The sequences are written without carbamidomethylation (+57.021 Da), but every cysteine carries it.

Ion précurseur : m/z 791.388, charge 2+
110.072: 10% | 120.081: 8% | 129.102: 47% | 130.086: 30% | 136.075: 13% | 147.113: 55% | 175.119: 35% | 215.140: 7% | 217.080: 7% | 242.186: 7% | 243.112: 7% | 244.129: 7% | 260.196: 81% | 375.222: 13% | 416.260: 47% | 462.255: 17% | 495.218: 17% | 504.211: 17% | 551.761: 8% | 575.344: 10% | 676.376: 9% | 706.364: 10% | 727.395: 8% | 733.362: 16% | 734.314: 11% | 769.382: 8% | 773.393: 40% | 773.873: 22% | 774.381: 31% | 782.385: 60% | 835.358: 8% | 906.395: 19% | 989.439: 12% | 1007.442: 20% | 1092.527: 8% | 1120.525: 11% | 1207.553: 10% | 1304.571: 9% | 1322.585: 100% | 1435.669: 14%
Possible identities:
  [Acetyl]-QRDYETATLSDIK - 75%
  none of these - 25%
Precursor neutral mass: 1580.761 Da
Fragment ions: y1-18 129.102, y1-17 130.086, Y immonium 136.075, y1 147.113, internal TL 215.140, y2-18 242.186, y2 260.196, y3 375.222, y4 462.255, b8-18(2+) 495.218, b9-18(2+) 551.761, y5 575.344, y12(2+) 706.364, b5 734.314, p-18(2+) 782.385, b6 835.358, b7 906.395, b8-18 989.439, b8 1007.442, a9 1092.527, b9 1120.525, b10 1207.553, b11-18 1304.571, b11 1322.585, b12 1435.669

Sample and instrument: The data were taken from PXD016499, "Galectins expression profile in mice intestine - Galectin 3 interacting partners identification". In terms of species, the sample is from Mus musculus. Sample details: strain: C57BL/6; material: jejunum enterocytes. Digested with trypsin. Ions fragmented via HCD.